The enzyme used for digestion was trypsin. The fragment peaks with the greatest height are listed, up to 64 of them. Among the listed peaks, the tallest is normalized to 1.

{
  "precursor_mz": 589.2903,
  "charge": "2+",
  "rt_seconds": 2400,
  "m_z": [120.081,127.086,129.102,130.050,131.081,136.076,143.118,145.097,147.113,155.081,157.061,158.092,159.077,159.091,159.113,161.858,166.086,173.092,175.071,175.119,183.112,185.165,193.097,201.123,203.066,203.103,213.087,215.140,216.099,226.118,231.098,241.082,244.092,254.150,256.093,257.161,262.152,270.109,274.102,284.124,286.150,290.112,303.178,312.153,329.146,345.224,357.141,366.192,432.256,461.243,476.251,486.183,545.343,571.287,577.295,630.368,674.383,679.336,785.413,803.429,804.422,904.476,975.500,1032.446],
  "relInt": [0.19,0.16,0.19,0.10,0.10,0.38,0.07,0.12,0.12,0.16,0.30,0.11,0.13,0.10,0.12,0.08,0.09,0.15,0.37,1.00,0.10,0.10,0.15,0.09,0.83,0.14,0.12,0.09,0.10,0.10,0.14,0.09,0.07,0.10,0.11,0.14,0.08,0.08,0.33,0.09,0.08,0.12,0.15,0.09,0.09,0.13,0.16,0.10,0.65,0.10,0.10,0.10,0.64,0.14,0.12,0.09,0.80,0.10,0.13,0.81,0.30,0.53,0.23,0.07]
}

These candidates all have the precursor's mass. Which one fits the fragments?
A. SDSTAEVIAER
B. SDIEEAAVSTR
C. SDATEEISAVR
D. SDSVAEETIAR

SDATEEISAVR, candidate C. For the b and y ions, the match counts are 3 for A, 3 for B, 10 for C and 3 for D.

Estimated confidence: very high, 99%
Peak labels: int(SA-CO) = 131.081; int(AT-CO) = 145.097; int(AT-H2O) = 155.081; y1-NH3+ = 158.092; int(SA) = 159.077; int(AT) = 173.092; a2+ = 175.071; y1+ = 175.119; int(IS-H2O) = 183.112; int(IS) = 201.123; b2+ = 203.066; int(TE-CO) = 203.103; int(TE-H2O) = 213.087; int(TE) = 231.098; b3-H2O+ = 256.093; y2-NH3+ = 257.161; b3+ = 274.102; y3+ = 345.224; b4-H2O+ = 357.141; y4+ = 432.256; b5-H2O+ = 486.183; y5+ = 545.343; y6+ = 674.383; y7-H2O+ = 785.413; y7+ = 803.429; y8+ = 904.476; y9+ = 975.500